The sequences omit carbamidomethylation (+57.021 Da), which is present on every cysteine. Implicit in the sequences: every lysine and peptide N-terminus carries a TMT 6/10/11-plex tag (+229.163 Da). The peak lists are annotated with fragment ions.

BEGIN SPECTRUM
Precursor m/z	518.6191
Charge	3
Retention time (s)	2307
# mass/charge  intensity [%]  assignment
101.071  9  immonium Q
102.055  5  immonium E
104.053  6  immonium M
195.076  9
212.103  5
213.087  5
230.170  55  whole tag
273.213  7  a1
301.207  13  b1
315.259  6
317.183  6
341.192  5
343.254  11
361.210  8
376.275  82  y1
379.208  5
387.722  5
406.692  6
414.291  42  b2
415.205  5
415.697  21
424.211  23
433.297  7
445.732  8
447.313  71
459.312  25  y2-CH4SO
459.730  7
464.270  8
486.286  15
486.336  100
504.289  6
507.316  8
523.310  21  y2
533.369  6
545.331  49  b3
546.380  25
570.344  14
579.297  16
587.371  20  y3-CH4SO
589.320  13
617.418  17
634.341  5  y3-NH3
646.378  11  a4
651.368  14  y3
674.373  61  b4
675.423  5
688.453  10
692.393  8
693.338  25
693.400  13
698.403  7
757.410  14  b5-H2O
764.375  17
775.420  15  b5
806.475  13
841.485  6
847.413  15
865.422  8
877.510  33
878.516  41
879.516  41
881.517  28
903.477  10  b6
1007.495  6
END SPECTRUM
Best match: ALMETQQM[Oxidation]K
Probability correct: 99%
Close rivals: none found
Calculated monoisotopic mass: 1552.8359 Da; Mass error: -0.3 ppm; Explained intensity: 39%; Backbone bonds with an ion: 8 of 8; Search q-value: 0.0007; Neutral mass: 1552.835 Da; Order taken from the database: none

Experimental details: The analysed material came from Felis catus. The sample: material: kidney medulla. The sample was digested using trypsin. Source instrument: Orbitrap Fusion Lumos.